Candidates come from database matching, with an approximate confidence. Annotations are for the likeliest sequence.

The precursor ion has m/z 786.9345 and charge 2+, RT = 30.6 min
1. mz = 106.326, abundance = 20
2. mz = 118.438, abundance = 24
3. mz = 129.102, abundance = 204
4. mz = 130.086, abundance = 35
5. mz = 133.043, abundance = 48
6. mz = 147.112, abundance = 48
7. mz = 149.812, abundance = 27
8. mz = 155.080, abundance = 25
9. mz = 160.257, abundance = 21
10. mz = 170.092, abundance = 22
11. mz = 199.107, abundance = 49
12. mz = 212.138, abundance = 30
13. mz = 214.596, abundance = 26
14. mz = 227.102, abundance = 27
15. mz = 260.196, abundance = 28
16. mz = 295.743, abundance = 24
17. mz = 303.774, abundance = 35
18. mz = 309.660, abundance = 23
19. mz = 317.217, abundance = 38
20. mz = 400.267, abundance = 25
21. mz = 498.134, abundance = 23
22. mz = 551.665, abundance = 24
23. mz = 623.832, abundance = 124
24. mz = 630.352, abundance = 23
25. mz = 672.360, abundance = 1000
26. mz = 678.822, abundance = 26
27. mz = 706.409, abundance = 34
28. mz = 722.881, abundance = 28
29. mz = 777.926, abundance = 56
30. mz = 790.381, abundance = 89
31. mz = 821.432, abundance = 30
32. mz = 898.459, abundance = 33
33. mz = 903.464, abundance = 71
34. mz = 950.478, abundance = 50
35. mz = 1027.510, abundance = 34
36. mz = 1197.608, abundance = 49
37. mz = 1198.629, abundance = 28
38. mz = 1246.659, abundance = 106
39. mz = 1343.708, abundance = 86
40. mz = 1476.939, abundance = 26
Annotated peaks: 147.112 [y1 +K], 260.196 [y2 +L], 317.217 [y3 +G], 706.409 [y6 +FLE], 821.432 [y7 +D], 950.478 [y8 +E], 1246.659 [y11 +PAK], 623.832 [y11(2+)], 1343.708 [y12 +P], 672.360 [y12(2+)], 722.881 [y13(2+) +T], 129.102 [y1-18], 130.086 [y1-17], 212.138 [b2-18], 777.926 [precursor-18(2+)], 199.107 [int(TP)]
Top candidate: KTPPAKEDFLEGLK
P(correct): 0.99
Monoisotopic mass: 1571.8559 Da
Share of listed intensity explained: 72%
Bonds covered: 9 of 13
Protein match: Myosin-2 essential light chain-like (LOC116306524, A0A6P8J4P7)

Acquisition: The sample material stems from Actinia fragacea. The sample: extract: SDT buffer protein extract, trypsin digest. Enzymatic digestion was performed using trypsin. Instrument for these spectra: Q Exactive HF.